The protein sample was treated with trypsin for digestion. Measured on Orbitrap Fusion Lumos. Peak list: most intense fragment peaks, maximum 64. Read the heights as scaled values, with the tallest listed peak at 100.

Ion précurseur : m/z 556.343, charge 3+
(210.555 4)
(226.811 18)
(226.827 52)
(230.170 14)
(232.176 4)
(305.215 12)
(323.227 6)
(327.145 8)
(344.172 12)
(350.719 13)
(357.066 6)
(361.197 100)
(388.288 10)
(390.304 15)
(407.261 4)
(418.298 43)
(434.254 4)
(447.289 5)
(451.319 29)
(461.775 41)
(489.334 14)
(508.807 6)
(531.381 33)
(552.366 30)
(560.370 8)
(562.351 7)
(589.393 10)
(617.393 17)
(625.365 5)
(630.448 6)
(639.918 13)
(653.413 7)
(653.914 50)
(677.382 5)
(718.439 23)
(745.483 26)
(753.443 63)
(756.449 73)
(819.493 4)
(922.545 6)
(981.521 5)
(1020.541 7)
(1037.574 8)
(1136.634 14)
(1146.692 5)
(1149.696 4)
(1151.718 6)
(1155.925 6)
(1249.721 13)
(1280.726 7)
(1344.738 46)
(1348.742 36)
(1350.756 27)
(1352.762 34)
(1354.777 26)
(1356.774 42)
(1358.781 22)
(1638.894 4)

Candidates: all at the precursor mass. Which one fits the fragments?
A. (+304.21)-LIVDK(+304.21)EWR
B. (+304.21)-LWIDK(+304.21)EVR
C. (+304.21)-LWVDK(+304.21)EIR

(+304.21)-LIVDK(+304.21)EWR, option A.

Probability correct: 99%
Peak labels:
361.197,y(2)
653.914,b(6)^2+
418.298,b(1)
461.775,y(4)^2+
531.381,b(2)
745.483,b(4)
390.304,a(1)
1136.634,y(6)
1249.721,y(7)
305.215,whole tag
344.172,y(2)-NH3
589.393,b(5)^2+
1037.574,y(5)
1020.541,y(5)-NH3
630.448,b(3)
922.545,y(4)
677.382,int. DK(+304.21)E
625.365,y(7)^2+